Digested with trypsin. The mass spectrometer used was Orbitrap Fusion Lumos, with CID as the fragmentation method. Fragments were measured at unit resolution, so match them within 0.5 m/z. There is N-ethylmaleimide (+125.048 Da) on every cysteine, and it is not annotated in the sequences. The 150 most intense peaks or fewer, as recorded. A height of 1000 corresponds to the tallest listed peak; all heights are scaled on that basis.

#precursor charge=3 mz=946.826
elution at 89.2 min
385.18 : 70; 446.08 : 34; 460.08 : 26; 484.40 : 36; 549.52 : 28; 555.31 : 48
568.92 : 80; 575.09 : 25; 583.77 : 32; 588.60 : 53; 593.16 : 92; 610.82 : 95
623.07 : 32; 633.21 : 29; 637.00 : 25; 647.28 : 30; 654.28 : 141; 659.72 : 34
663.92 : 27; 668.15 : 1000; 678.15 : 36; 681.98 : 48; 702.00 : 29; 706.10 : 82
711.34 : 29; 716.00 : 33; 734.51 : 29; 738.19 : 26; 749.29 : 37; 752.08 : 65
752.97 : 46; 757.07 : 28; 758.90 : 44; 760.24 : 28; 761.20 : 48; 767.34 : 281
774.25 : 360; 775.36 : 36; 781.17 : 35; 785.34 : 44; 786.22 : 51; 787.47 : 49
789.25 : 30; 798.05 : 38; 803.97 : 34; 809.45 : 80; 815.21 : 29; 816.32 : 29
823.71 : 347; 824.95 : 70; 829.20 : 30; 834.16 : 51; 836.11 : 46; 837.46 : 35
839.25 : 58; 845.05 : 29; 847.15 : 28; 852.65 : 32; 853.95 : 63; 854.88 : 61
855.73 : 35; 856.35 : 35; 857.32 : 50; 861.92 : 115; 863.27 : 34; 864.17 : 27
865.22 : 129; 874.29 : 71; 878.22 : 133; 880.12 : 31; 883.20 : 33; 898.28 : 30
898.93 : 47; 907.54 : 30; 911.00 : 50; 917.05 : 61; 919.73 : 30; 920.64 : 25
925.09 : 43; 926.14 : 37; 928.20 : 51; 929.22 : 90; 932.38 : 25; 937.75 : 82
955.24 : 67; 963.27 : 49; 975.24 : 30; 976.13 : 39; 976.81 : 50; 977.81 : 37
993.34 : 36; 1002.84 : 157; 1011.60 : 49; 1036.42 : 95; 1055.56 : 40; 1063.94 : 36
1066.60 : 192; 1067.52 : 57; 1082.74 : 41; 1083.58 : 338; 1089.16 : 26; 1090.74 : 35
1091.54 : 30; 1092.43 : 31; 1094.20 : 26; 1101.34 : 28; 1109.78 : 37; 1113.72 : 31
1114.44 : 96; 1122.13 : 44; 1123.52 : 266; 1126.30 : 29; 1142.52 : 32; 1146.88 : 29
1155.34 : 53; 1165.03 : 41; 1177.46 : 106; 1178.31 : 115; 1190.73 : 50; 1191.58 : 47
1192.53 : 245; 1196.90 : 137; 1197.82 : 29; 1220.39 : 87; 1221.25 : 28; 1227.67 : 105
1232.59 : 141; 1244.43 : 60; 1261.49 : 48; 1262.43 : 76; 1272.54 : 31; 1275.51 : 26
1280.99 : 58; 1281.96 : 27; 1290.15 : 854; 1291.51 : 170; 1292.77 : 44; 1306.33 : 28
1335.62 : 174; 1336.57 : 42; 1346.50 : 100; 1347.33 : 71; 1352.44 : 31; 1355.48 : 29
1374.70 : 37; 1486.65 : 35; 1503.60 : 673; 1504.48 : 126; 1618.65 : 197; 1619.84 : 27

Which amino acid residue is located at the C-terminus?
Lysine, symbol K.

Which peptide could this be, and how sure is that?
- RLDAVVLSTQHDPDVTQEQIFADIK [high, 99%]

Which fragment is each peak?
385.18 b3, 555.31 b5, 593.16 y5, 610.82 b11(2+), 654.28 b6, 668.15 b12(2+), 767.34 b7, 774.25 b14(2+), 823.71 b15(2+), 878.22 y15(2+), 1002.84 b18(2+), 1036.42 y18(2+), 1083.58 b10, 1114.44 b20-H2O(2+), 1123.52 b20(2+), 1192.53 y10, 1196.90 b21(2+), 1227.67 y22(2+), 1232.59 b22(2+), 1290.15 b23(2+), 1291.51 y11, 1335.62 b12, 1336.57 b12 13C, 1346.50 b24(2+), 1503.60 y13, 1504.48 y13 13C, 1618.65 y14, 1619.84 y14 13C